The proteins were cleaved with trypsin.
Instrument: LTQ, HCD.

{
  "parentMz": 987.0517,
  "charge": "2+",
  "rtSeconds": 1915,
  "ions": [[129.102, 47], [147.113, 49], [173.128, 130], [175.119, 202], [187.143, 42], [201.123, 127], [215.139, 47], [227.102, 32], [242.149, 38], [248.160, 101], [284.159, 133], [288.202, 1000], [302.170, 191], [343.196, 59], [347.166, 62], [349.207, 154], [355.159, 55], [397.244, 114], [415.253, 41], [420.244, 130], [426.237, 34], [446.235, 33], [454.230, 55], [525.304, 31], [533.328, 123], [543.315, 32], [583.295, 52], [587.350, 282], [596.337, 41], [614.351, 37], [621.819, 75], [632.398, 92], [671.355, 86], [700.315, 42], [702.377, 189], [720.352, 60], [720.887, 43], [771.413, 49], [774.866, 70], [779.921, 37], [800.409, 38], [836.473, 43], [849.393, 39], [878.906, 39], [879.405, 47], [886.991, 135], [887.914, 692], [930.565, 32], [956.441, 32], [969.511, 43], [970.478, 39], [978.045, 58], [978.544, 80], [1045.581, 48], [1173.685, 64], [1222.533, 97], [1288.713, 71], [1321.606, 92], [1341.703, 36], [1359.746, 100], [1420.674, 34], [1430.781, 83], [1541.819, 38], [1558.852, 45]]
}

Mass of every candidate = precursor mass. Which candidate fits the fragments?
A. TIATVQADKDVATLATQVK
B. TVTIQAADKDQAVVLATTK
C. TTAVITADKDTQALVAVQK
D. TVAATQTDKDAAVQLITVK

B
Matched b and y ions by option: 10 for A, 27 for B, 2 for C and 4 for D.

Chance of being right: 0.99
Peak identities:
* 129.102 = y1-H2O
* 147.113 = y1
* 173.128 = a2
* 187.143 = internal TI-CO
* 201.123 = b2
* 215.139 = internal TI
* 242.149 = internal IQ
* 248.160 = y2
* 284.159 = b3-H2O
* 302.170 = b3
* 343.196 = internal TIQ
* 349.207 = y3
* 397.244 = b4-H2O
* 415.253 = b4
* 420.244 = y4
* 525.304 = b5-H2O
* 533.328 = y5
* 543.315 = b5
* 587.350 = y11++
* 596.337 = b6-H2O
* 614.351 = b6
* 621.819 = b12++
* 632.398 = y6
* 671.355 = b13++
* 720.887 = b14++
* 771.413 = y15-NH3++
* 779.921 = y15++
* 800.409 = b8
* 836.473 = y16++
* 886.991 = y17++
* 930.565 = y9
* 978.045 = prec-H2O++
* 978.544 = prec-NH3++
* 1045.581 = y10
* 1173.685 = y11
* 1288.713 = y12
* 1341.703 = b13
* 1359.746 = y13
* 1430.781 = y14
* 1541.819 = y15-NH3
* 1558.852 = y15
Likely co-fragmented peptide: SIPEGAVVC[Carbamidomethyl]NVEHHVGDR (2+, m/z 987.98): y1 175.119, y3 347.166, y4 446.235, y5 583.295, y6 720.352, y7 849.393, y10 1222.533, y11 1321.606, y12 1420.674